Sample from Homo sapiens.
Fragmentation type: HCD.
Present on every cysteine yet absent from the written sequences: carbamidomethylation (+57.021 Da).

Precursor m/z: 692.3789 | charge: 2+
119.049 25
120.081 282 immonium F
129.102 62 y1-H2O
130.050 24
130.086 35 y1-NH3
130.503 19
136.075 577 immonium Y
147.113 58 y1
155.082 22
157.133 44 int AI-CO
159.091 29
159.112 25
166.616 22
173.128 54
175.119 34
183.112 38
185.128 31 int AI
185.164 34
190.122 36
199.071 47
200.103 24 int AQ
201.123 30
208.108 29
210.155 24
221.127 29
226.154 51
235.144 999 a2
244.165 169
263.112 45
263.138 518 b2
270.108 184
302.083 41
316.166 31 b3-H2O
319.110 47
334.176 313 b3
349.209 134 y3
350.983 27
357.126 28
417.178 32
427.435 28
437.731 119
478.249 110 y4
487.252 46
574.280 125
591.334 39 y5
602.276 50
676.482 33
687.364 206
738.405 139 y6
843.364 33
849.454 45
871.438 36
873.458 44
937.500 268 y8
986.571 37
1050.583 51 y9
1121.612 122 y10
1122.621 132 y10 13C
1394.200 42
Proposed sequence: YVAIAQFIETTK - high
Chemical formula: C65H102N14O19
Error: -1.0 ppm
Explained intensity: 67%
Source protein: Tyrosine-protein phosphatase non-receptor type 6 (PTPN6, P29350)
Protein's organism: Homo sapiens
Residues whose order the peaks leave open: Y1-V2, A5-Q6